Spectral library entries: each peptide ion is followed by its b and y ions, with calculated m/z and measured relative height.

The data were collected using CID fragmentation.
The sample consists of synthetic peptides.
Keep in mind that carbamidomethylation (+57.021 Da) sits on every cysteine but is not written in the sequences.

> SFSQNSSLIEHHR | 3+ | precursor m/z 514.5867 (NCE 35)
[
654.326:100 [y(11)²⁺]
235.108:18 [b(2)]
610.810:9 [y(10)²⁺]
489.759:6 [y(8)²⁺]
546.781:4 [y(9)²⁺]
446.243:4 [y(7)²⁺]
450.198:2 [b(4)]
322.140:2 [b(3)]
564.241:2 [b(5)]
449.237:2 [y(3)]
346.185:1 [y(5)²⁺]
312.178:1 [y(2)]
175.119:1 [y(1)]
402.727:1 [y(6)²⁺]
727.860:1 [y(12)²⁺]
615.791:1 [b(11)²⁺]
578.279:1 [y(4)]
691.363:1 [y(5)]
225.122:1 [y(3)²⁺]
804.448:1 [y(6)]
851.389:1 [b(8)]
891.480:1 [y(7)]
1093.516:1 [b(10)]
738.305:1 [b(7)]
1092.554:1 [y(9)]
]

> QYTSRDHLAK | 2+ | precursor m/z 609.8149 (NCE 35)
[
536.762:100 [b(9)²⁺]
751.337:76 [b(6)]
468.293:71 [y(4)]
501.244:33 [b(8)²⁺]
1001.480:28 [b(8)]
583.320:28 [y(5)]
545.786:22 [y(9)²⁺]
218.150:17 [y(2)]
1072.517:14 [b(9)]
888.396:12 [b(7)]
331.234:12 [y(3)]
464.254:11 [y(8)²⁺]
826.453:10 [y(7)]
1090.564:7 [y(9)]
927.501:6 [y(8)]
376.172:5 [b(6)²⁺]
636.310:5 [b(5)]
480.209:3 [b(4)]
739.421:3 [y(6)]
292.129:2 [b(2)]
292.164:2 [y(5)²⁺]
393.177:1 [b(3)]
]

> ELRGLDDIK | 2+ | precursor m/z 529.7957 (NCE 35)
[
799.394:100 [b(7)]
260.197:47 [y(2)]
465.274:24 [y(8)²⁺]
684.367:14 [b(6)]
912.479:13 [b(8)]
375.224:9 [y(3)]
660.356:2 [y(6)]
243.134:2 [b(2)]
399.235:1 [b(3)]
490.251:1 [y(4)]
408.732:1 [y(7)²⁺]
569.341:1 [b(5)]
400.201:1 [b(7)²⁺]
456.743:1 [b(8)²⁺]
816.457:1 [y(7)]
929.541:1 [y(8)]
603.335:1 [y(5)]
302.171:1 [y(5)²⁺]
228.632:1 [b(4)²⁺]
285.174:1 [b(5)²⁺]
]

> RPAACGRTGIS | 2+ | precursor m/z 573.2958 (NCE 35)
[
989.483:100 [y(10)]
520.775:64 [b(10)²⁺]
495.245:59 [y(10)²⁺]
464.233:31 [b(9)²⁺]
556.266:31 [b(5)]
385.198:25 [b(7)²⁺]
446.719:20 [y(9)²⁺]
821.393:15 [y(8)]
892.431:10 [y(9)]
613.287:8 [b(6)]
396.235:7 [b(4)]
254.161:6 [b(2)]
927.458:4 [b(9)]
750.356:4 [y(7)]
769.389:3 [b(7)]
435.722:2 [b(8)²⁺]
590.326:2 [y(6)]
219.134:2 [y(2)]
267.156:2 [y(5)²⁺]
870.436:1 [b(8)]
276.155:1 [y(3)]
411.200:1 [y(8)²⁺]
]

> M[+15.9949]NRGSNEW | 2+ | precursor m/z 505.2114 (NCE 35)
[
805.326:100 [b(7)]
205.097:42 [y(1)]
403.167:38 [b(7)²⁺]
676.283:27 [b(6)]
562.240:8 [b(5)]
418.187:8 [b(3)]
334.140:6 [y(2)]
448.183:6 [y(3)]
592.236:5 [y(5)]
475.208:5 [b(4)]
748.337:4 [y(6)]
338.645:3 [b(6)²⁺]
262.086:1 [b(2)]
862.380:1 [y(7)]
535.215:1 [y(4)]
281.624:1 [b(5)²⁺]
238.108:1 [b(4)²⁺]
]

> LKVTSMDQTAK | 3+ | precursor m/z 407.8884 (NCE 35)
[
562.283:100 [y(5)]
347.165:38 [y(6)²⁺]
390.681:24 [y(7)²⁺]
529.334:22 [b(5)]
388.205:22 [b(7)²⁺]
447.256:22 [y(4)]
330.691:22 [b(6)²⁺]
490.740:21 [y(9)²⁺]
554.787:19 [y(10)²⁺]
242.186:16 [b(2)]
319.198:14 [y(3)]
281.645:14 [y(5)²⁺]
693.324:14 [y(6)]
442.302:12 [b(4)]
660.375:9 [b(6)]
265.171:6 [b(5)²⁺]
452.234:5 [b(8)²⁺]
780.356:4 [y(7)]
502.758:4 [b(9)²⁺]
218.150:4 [y(2)]
147.113:3 [y(1)]
538.276:3 [b(10)²⁺]
341.255:2 [b(3)]
224.132:2 [y(4)²⁺]
441.205:2 [y(8)²⁺]
775.402:2 [b(7)]
221.655:1 [b(4)²⁺]
171.131:1 [b(3)²⁺]
881.403:1 [y(8)]
903.460:1 [b(8)]
980.472:1 [y(9)]
]

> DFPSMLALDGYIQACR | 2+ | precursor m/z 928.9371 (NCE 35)
[
797.889:100 [y(14)²⁺]
982.441:67 [y(8)]
867.414:53 [y(7)]
1166.562:43 [y(10)]
875.433:43 [b(8)]
1095.525:40 [y(9)]
1323.629:40 [b(12)]
534.245:36 [y(4)]
647.329:32 [y(5)]
1210.545:28 [b(11)]
990.460:23 [b(9)]
762.349:23 [b(7)]
691.312:20 [b(6)]
1279.646:20 [y(11)]
1451.688:19 [b(13)]
406.187:15 [y(3)]
810.393:14 [y(6)]
1522.725:12 [b(14)]
1047.482:9 [b(10)]
1682.755:8 [b(15)]
871.424:7 [y(15)²⁺]
335.150:6 [y(2)]
1410.687:4 [y(12)]
578.228:3 [b(5)]
1594.772:2 [y(14)]
447.187:1 [b(4)]
1497.719:1 [y(13)]
705.847:1 [y(12)²⁺]
360.155:1 [b(3)]
548.266:1 [y(9)²⁺]
640.327:1 [y(11)²⁺]
]

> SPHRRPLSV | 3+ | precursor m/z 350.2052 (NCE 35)
[
466.265:100 [b(8)²⁺]
432.762:46 [y(7)²⁺]
422.749:17 [b(7)²⁺]
317.680:14 [b(5)²⁺]
185.092:13 [b(2)]
481.288:11 [y(8)²⁺]
118.086:6 [y(1)]
205.118:4 [y(2)]
322.151:3 [b(3)]
364.232:3 [y(6)²⁺]
415.255:2 [y(4)]
318.202:1 [y(3)]
286.182:1 [y(5)²⁺]
571.356:1 [y(5)]
366.207:1 [b(6)²⁺]
634.353:1 [b(5)]
239.630:1 [b(4)²⁺]
]

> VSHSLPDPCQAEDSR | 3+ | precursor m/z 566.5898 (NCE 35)
[
481.703:100 [y(8)²⁺]
736.362:69 [b(7)]
524.283:59 [b(5)]
577.258:40 [y(5)]
587.743:39 [y(10)²⁺]
705.316:39 [y(6)]
497.227:37 [b(9)²⁺]
596.774:31 [b(11)²⁺]
506.221:31 [y(4)]
718.809:24 [b(13)²⁺]
411.199:21 [b(4)]
262.151:19 [y(2)]
661.296:14 [b(12)²⁺]
377.178:10 [y(3)]
962.400:6 [y(8)]
368.685:6 [b(7)²⁺]
993.446:6 [b(9)]
353.162:6 [y(6)²⁺]
539.217:5 [y(9)²⁺]
865.347:5 [y(7)]
762.325:4 [b(14)²⁺]
833.415:3 [b(8)]
417.211:3 [b(8)²⁺]
644.285:3 [y(11)²⁺]
289.132:2 [y(5)²⁺]
324.167:2 [b(3)]
433.177:2 [y(7)²⁺]
756.331:2 [y(13)²⁺]
175.119:2 [y(1)]
621.336:1 [b(6)]
1121.504:1 [b(10)]
187.108:1 [b(2)]
253.614:1 [y(4)²⁺]
1077.427:1 [y(9)]
1192.542:1 [b(11)]
311.171:1 [b(6)²⁺]
]